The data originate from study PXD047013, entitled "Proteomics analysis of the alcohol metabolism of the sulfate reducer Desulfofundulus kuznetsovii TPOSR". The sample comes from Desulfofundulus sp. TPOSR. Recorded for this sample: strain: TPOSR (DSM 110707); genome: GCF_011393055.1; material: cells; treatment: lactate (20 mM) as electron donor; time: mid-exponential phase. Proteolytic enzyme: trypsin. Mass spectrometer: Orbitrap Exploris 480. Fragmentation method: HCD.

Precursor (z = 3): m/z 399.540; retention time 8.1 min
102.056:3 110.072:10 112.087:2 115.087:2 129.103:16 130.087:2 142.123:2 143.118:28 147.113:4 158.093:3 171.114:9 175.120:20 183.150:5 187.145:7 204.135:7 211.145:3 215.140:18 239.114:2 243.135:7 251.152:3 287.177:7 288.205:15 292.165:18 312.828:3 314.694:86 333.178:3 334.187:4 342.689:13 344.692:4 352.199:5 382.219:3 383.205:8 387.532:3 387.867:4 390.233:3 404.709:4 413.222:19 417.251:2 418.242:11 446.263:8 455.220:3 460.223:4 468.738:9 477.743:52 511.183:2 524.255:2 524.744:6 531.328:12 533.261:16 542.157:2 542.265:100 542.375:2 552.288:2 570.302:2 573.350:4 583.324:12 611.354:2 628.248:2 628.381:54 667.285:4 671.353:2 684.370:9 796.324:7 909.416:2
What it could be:
- LEEHDREIR 99%
Modified residues: none
Explained intensity: 44%
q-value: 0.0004
From protein: Chromosome partition protein Smc (SAMN02745219_02459, A0A1M6IZG0)
Order not fixed by the main ion series: none
Matched peaks: {"imm. E": 102.06, "imm. H": 110.07, "imm. R-NH3": 112.09, "y1-NH3": 158.09, "y1": 175.12, "a2": 215.14, "b2": 243.14, "y4++": 287.18, "y2": 288.21, "y5++": 344.69, "y6-NH3++": 404.71, "y6++": 413.22, "y3": 417.25, "y7-H2O++": 468.74, "y7++": 477.74, "internal EEHD": 511.18, "y8-H2O++": 533.26, "y8++": 542.27, "y4": 573.35, "y5-NH3": 671.35, "b7": 909.42}